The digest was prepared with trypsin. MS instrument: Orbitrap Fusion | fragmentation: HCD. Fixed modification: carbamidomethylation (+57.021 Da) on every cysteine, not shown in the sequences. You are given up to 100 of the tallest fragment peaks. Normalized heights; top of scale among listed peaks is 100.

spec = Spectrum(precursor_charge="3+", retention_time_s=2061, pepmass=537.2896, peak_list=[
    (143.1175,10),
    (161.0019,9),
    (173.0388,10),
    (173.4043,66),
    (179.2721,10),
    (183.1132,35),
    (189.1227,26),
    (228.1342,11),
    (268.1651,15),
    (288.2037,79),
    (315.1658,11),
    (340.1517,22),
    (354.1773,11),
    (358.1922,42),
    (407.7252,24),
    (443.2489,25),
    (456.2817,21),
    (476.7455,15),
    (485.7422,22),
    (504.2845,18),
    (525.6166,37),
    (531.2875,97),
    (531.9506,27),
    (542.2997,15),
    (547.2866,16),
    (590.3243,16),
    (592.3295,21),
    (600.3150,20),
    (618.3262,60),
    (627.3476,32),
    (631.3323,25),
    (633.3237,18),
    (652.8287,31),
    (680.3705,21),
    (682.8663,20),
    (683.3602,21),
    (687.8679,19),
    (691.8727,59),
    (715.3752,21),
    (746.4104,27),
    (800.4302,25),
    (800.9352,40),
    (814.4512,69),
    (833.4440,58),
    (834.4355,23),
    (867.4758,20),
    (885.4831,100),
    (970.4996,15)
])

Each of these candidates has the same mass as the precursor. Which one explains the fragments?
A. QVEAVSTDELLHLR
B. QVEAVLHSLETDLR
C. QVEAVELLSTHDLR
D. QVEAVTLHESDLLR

QVEAVLHSLETDLR, choice B. Matching b and y ions: 6 for A, 10 for B, 5 for C and 5 for D.

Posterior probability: 0.99
Labelled peaks: b2 228.1342, y2 288.2037, b3-NH3 340.1517, y8-H2O²⁺ 476.7455, y4 504.2845, prec-H2O³⁺ 531.2875, y9²⁺ 542.2997, y11²⁺ 627.3476, y5 633.3237, b12-H2O²⁺ 652.8287, y12-H2O²⁺ 682.8663, y12-NH3²⁺ 683.3602, y12²⁺ 691.8727, y6 746.4104, y7 833.4440, y8 970.4996